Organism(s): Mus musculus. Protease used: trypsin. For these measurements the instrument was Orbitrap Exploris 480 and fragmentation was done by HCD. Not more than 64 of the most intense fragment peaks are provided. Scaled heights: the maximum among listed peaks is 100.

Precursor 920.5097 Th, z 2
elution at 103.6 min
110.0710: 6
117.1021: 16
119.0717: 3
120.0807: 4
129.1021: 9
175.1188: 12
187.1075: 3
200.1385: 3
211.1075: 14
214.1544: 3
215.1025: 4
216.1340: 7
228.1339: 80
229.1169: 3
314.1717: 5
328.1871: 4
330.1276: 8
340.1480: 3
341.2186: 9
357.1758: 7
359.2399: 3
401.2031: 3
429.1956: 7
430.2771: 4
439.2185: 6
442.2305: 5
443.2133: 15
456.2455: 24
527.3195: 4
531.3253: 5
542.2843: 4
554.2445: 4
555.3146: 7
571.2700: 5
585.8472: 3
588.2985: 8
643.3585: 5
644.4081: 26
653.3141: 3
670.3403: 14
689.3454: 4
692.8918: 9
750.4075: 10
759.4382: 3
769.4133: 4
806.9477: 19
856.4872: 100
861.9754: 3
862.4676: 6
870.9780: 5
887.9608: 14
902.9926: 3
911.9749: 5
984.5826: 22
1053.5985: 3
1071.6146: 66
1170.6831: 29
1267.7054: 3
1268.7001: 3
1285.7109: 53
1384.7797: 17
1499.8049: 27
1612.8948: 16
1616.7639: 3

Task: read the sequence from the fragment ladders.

The precursor sits at m/z 920.5097 with charge 2+, so the neutral mass is 1839.005 Da.

y series, read from the C-terminus, beginning at water plus a proton (19.018):
y1 175.1188: +156.1010 = R
y3 359.2399: +184.1211 = a gap that fits A + L/I (order open)
y4 430.2771: +71.0372 = A
y5 531.3253: +101.0482 = T
y6 644.4081: +113.0828 = L/I
y7 759.4382: +115.0301 = D
y8 856.4872: +97.0490 = P
y9 984.5826: +128.0954 = K
y10 1071.6146: +87.0320 = S
y11 1170.6831: +99.0685 = V
y12 1285.7109: +115.0278 = D
y13 1384.7797: +99.0688 = V
y14 1499.8049: +115.0252 = D
y15 1612.8948: +113.0899 = L/I
Gap from the last y ion to MH+: 227.12 = a gap that fits L/I + N, or Q + V (order open)

For the b series, read from the N-terminus and start from a proton (1.007):
b2 228.1339: +227.1266 = a gap that fits A + R, or L/I + N, or Q + V (order open)
b3 341.2186: +113.0847 = L/I
b4 456.2455: +115.0269 = D
b5 555.3146: +99.0691 = V
b6 670.3403: +115.0257 = D
b7 769.4133: +99.0730 = V

From these steps alone: [gap 227.1266]LDVDVSKPDLTA[gap 184.1211]R. Mass does not tell L from I, so L stands for either.

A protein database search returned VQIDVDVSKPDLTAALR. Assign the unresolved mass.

Gap 227.1266 -> VQ (227.127)
Gap 184.1211 -> AL (184.121)
Calculated mass 1839.010 Da; observed 1839.005 Da.

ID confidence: 99%
Peaks accounted for: 856.4872 (y8); 228.1339 (b2); 1071.6146 (y10); 1285.7109 (y12); 1170.6831 (y11); 1499.8049 (y14); 644.4081 (y6); 456.2455 (b4); 984.5826 (y9); 806.9477 (y15 2+); 1384.7797 (y13); 1612.8948 (y15); 443.2133 (internal-IDVD); 670.3403 (b6); 211.1075 (b2-NH3); 175.1188 (y1); 750.4075 (y14 2+); 692.8918 (y13 2+); 341.2186 (b3); 330.1276 (internal-DVD); 216.1340 (internal-SK); 429.1956 (internal-DVDV); 555.3146 (b5); 357.1758 (internal-QID); 439.2185 (b4-NH3); 862.4676 (y16-NH3 2+); 531.3253 (y5); 870.9780 (y16 2+); 643.3585 (y12 2+); 314.1717 (internal-VDV); 215.1025 (internal-DV); 328.1871 (internal-IDV); 769.4133 (b7); 430.2771 (y4); 527.3195 (a5); 759.4382 (y7); 1268.7001 (y12-H2O iso1); 229.1169 (internal-ID); 200.1385 (a2); 585.8472 (y11 2+); 359.2399 (y3); 187.1075 (internal-VS); 401.2031 (internal-VDVS); 861.9754 (y16-H2O 2+); 653.3141 (b6-NH3); 1053.5985 (y10-H2O); 1267.7054 (y12-H2O)